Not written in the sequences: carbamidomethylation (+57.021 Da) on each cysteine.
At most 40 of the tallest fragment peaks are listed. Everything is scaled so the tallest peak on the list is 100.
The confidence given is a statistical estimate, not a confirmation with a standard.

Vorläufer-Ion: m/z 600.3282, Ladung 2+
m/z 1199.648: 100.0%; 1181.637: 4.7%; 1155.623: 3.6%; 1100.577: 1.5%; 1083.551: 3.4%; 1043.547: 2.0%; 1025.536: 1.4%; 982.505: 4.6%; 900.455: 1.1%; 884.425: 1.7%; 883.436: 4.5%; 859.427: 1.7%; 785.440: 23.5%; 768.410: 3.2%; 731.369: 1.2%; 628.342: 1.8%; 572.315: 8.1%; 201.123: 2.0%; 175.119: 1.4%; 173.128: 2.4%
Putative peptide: VTVDGRPVSGGR, probability 0.99
Mods: none; Molecular formula: C49H86N18O17; Precursor error: +0.0 ppm; Backbone bonds with an ion: 6 of 11; From protein: Uncharacterized protein (g.18630, A0A1B6FTU5); Neutral mass: 1198.642 Da
Peaks accounted for: a2+ (173.128), y1+ (175.119), b2+ (201.123), y6+ (572.315), b6+ (628.342), y8-NH3+ (768.410), y8+ (785.440), y9-NH3+ (883.436), y9+ (900.455), y10-NH3+ (982.505), b11+ (1025.536), y11-NH3+ (1083.551), y11+ (1100.577), p+ (1199.648)

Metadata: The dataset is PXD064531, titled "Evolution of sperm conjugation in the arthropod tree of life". Sample details: organism: Cuerna striata; material: spermatostyles (pooled from several males); extract: SDS-PAGE gel slice, in-gel tryptic digest; fraction: gel slice 4. The digesting enzyme was trypsin. The instrument was Orbitrap Fusion Lumos.